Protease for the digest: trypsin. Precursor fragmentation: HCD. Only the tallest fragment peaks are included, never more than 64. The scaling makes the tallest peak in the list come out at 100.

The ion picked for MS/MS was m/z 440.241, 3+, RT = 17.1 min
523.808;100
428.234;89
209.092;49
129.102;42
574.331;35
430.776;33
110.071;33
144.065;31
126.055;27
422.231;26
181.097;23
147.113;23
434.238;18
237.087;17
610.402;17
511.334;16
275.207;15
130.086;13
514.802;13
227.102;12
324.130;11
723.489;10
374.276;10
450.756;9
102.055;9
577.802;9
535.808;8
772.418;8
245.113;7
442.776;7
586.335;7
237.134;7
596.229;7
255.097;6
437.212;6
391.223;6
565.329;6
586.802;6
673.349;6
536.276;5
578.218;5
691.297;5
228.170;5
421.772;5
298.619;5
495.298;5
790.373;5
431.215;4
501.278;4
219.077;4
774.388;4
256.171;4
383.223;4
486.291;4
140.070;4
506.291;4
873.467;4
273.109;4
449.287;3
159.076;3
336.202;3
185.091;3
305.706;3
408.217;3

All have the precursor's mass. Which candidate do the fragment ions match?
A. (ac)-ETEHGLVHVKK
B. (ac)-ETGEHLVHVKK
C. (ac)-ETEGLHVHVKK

Best fit: B

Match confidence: 99%
Ion assignments:
- y1, 147.113
- y2, 275.207
- y3, 374.276
- y4, 511.334
- y4^2, 256.171
- y5, 610.402
- y5^2, 305.706
- y6, 723.489
- y7^2, 430.776
- y8^2, 495.298
- y9^2, 523.808
- y10^2, 574.331
- y10^3, 383.223
- b2, 273.109
- b5, 596.229
- b5^2, 298.619
- b10^2, 586.802
- y1-H2O, 129.102
- y1-NH3, 130.086
- y8-H2O^2, 486.291
- y9-H2O^2, 514.802
- y10-H2O^2, 565.329
- b2-H2O, 255.097
- b5-H2O, 578.218
- b6-H2O, 691.297
- b7-H2O, 790.373
- b10-H2O^2, 577.802
- a1, 144.065
- a2, 245.113
- p-H2O^3, 434.238
- int TG, 159.076
- int VK, 228.170
- int VH, 237.134
- int GEH, 324.130
- int VHV, 336.202
- int GEHL, 437.212
- int LVHV, 449.287
- E immonium, 102.055
- H immonium, 110.071